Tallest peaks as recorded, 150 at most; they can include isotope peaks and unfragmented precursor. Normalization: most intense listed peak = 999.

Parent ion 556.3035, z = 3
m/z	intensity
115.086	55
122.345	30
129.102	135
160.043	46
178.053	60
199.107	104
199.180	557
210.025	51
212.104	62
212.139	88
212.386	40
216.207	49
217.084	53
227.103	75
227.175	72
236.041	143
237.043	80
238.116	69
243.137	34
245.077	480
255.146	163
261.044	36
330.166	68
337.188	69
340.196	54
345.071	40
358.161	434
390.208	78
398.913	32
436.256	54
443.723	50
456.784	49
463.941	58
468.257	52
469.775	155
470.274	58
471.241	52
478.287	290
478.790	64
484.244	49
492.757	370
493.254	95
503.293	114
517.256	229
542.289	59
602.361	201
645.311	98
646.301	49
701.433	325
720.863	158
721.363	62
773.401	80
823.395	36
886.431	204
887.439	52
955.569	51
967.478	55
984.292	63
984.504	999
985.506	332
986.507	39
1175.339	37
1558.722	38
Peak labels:
| m/z | ion |
|---|---|
| 517.256 | y4+ |
| 645.311 | y5+ +Q |
| 773.401 | y6+ +K |
| 984.504 | y8+ +PN |
| 492.757 | y8++ |
| 542.289 | y9++ +V |
| 720.863 | y12++ +DEL |
| 227.175 | b2+ +LI |
| 471.241 | b4+ +DE |
| 967.478 | y8-NH3+ |
| 484.244 | y8-NH3++ |
| 503.293 | b9-NH3++ |
| 199.180 | a2+ |
| 212.104 | int PN |
| 217.084 | int DE-CO |
| 245.077 | int DE |
| 340.196 | int PNK |
| 358.161 | int IDE |
| 468.257 | int PNKQ |
| 493.254 | y8++ isotope |
| 721.363 | y12++ isotope |
| 985.506 | y8+ isotope |
| 986.507 | y8+ 2nd isotope |
Top hit: LIDELVPNKQPNMR - confident
Precursor mass error: +0.9 ppm
Matched intensity: 57%
Bond coverage: 7 of 13

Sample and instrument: Enzyme used for proteolysis: trypsin. The measurements used Q Exactive as the mass spectrometer and HCD for fragmentation.